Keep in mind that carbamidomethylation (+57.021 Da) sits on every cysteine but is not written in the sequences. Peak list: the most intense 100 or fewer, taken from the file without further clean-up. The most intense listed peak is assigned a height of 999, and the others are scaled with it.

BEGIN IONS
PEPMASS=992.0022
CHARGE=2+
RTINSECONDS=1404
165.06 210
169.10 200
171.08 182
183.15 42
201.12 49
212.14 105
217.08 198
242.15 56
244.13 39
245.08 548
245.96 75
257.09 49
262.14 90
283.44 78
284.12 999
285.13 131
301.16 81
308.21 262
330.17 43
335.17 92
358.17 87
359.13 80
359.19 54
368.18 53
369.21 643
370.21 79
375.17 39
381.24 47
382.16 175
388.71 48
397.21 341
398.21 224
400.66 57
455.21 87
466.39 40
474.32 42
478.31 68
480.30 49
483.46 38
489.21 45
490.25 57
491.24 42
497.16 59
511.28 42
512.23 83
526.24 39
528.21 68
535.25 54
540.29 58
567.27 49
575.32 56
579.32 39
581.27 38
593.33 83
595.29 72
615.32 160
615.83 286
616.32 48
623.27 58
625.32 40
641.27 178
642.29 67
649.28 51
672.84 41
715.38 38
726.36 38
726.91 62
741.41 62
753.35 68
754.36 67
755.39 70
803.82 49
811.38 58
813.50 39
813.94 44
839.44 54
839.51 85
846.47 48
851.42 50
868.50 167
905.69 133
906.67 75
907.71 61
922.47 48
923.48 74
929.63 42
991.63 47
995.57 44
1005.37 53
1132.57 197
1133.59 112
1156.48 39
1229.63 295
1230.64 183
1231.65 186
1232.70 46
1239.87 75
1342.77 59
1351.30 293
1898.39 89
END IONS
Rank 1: DELPADLPPLAVDFVEDK
Reliability: 99%
Elemental formula: C90H139N19O31; Calculated mass: 1981.9884 Da; Explained intensity: 33%; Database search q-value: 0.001; Observed mass: 1981.990 Da; Order not shown by the fragments: D1-E2, L3-P4, P9-A11, D13-F14, V15-E16, D17-K18
Annotated peaks: a2 = 217.08, y2-H2O = 244.13, b2 = 245.08, y2 = 262.14, PAD internal = 284.12, PAD internal isotope = 285.13, a3 = 330.17, b4 = 455.21, y4 = 490.25, b5 = 526.24, PPLAVD internal = 593.33, y11++ = 615.32, b6-H2O = 623.27, b6 = 641.27, b7 = 754.36, b8 = 851.42, b11 = 1132.57, y11 = 1229.63, b12 = 1231.65

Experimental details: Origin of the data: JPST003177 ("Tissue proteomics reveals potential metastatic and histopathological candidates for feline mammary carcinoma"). The study profiles the tissue proteome of feline mammary carcinoma to find candidate markers of metastasis and of histological grade and type. Tumour tissues from cats with metastatic and non-metastatic carcinoma, of various grades and types, were analysed by shotgun LC-MS/MS, with control tissues for comparison. Most samples were injected several times. Recorded for this sample: organism: Felis catus; health: feline mammary carcinoma. Digestion was done with trypsin.